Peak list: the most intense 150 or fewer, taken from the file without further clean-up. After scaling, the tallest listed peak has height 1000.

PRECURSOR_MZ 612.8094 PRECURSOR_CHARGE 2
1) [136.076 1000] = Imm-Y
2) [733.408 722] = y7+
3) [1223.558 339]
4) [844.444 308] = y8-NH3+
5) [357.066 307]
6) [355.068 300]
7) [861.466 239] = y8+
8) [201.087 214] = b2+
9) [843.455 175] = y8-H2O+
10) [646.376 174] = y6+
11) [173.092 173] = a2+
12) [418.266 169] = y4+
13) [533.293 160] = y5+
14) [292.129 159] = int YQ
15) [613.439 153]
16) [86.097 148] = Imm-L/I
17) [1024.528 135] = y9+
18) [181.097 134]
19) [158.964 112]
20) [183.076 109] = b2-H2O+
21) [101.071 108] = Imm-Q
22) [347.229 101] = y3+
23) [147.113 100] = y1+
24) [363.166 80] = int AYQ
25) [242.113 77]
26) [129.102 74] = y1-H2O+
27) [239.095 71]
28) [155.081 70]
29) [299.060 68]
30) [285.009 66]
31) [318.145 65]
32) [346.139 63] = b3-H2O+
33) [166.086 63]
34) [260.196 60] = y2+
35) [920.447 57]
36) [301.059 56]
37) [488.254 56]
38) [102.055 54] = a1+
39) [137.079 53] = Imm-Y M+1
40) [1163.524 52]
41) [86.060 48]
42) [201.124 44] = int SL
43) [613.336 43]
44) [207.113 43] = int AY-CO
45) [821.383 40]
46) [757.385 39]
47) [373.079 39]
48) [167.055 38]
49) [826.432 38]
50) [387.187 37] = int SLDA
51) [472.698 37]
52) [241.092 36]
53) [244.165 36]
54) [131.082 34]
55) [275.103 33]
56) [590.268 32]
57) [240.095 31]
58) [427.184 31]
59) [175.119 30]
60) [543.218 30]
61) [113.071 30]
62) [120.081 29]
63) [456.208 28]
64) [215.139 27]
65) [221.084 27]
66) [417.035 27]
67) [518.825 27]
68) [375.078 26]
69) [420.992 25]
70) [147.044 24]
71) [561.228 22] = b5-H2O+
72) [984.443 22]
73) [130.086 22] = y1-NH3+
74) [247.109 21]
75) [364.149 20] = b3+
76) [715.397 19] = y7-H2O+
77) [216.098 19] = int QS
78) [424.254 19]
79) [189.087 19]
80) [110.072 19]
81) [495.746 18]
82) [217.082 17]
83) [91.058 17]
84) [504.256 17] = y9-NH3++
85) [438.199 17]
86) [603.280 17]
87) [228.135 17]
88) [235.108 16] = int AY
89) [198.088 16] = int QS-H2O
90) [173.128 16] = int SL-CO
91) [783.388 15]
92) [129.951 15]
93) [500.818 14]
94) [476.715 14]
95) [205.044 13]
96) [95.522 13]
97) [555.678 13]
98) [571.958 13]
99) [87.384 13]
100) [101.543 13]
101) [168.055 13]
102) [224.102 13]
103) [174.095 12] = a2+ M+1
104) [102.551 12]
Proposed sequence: EAYQSLDASLK (99%)
Intensity explained: 60% | Cleavages seen: 9 of 10 | Species: Nitrososphaera viennensis | Neutral mass: 1223.604 Da | Order taken from the database: E1-A2

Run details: Biological source: Nitrososphaera viennensis EN76. Conditions of this sample: strain: EN76; material: membrane fraction; medium: freshwater medium with ammonium chloride and pyruvate; setting: continuous bioreactor culture; extract: n-dodecyl-beta-D-maltoside solubilised membrane proteins, gel bands. Proteins were subjected to digestion with trypsin. MS/MS acquired on Q Exactive HF. Fragment m/z values are singly charged equivalents where a charge could be assigned, and as recorded otherwise.